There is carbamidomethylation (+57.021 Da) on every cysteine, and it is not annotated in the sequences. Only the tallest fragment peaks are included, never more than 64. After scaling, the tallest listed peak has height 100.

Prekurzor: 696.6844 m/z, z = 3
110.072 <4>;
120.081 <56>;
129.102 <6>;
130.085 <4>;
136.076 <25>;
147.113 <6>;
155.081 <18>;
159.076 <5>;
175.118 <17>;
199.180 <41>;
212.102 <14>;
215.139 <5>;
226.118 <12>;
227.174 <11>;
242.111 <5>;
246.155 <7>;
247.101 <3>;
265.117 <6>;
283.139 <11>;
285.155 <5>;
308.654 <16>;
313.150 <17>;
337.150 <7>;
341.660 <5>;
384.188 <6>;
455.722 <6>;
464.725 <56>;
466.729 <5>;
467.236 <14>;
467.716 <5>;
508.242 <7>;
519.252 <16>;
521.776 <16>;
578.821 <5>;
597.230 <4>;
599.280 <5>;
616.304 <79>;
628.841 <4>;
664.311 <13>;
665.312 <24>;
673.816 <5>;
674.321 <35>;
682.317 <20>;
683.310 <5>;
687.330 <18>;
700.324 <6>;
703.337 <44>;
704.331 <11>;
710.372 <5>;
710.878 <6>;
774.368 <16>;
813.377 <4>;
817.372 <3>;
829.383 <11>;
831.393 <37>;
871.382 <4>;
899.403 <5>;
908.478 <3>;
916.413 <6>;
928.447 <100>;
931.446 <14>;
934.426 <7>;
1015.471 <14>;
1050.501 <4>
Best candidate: LIPNATGTGTFSPGASPGSEAR (prob. 0.90)
Modifications: none; Calculated monoisotopic mass: 2087.0283 Da; Precursor mass error: +1.4 ppm; From protein: Serine/threonine-protein kinase N1 (PKN1, Q16512); Measured neutral mass: 2087.031 Da; Stretches of unproven order: P3-F11, G18-E20
Fragment assignments:
110.072 <4> = n/a;
120.081 <56> = imm(F);
129.102 <6> = n/a;
130.085 <4> = n/a;
136.076 <25> = n/a;
147.113 <6> = n/a;
155.081 <18> = PG internal;
159.076 <5> = TG internal;
175.118 <17> = y1;
199.180 <41> = a2;
212.102 <14> = PN internal;
215.139 <5> = n/a;
226.118 <12> = PGA internal;
227.174 <11> = b2;
242.111 <5> = SPG internal;
246.155 <7> = y2;
247.101 <3> = n/a;
265.117 <6> = n/a;
283.139 <11> = PNA internal;
285.155 <5> = n/a;
308.654 <16> = y6^2;
313.150 <17> = SPGA internal;
337.150 <7> = n/a;
341.660 <5> = n/a;
384.188 <6> = PNAT internal;
455.722 <6> = y10-18^2;
464.725 <56> = y10^2;
466.729 <5> = n/a;
467.236 <14> = n/a;
467.716 <5> = n/a;
508.242 <7> = y11^2;
519.252 <16> = y5;
521.776 <16> = n/a;
578.821 <5> = n/a;
597.230 <4> = n/a;
599.280 <5> = y6-17;
616.304 <79> = y6;
628.841 <4> = n/a;
664.311 <13> = n/a;
665.312 <24> = n/a;
673.816 <5> = n/a;
674.321 <35> = n/a;
682.317 <20> = n/a;
683.310 <5> = n/a;
687.330 <18> = n/a;
700.324 <6> = n/a;
703.337 <44> = y7;
704.331 <11> = n/a;
710.372 <5> = n/a;
710.878 <6> = n/a;
774.368 <16> = y8;
813.377 <4> = y9-18;
817.372 <3> = y18-17^2;
829.383 <11> = n/a;
831.393 <37> = y9;
871.382 <4> = n/a;
899.403 <5> = n/a;
908.478 <3> = b10-18;
916.413 <6> = n/a;
928.447 <100> = y10;
931.446 <14> = n/a;
934.426 <7> = n/a;
1015.471 <14> = y11;
1050.501 <4> = n/a

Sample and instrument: Derived from Homo sapiens. Recorded for this sample: fraction: 01. Enzymatic digestion was performed using trypsin. MS/MS fragmentation: HCD.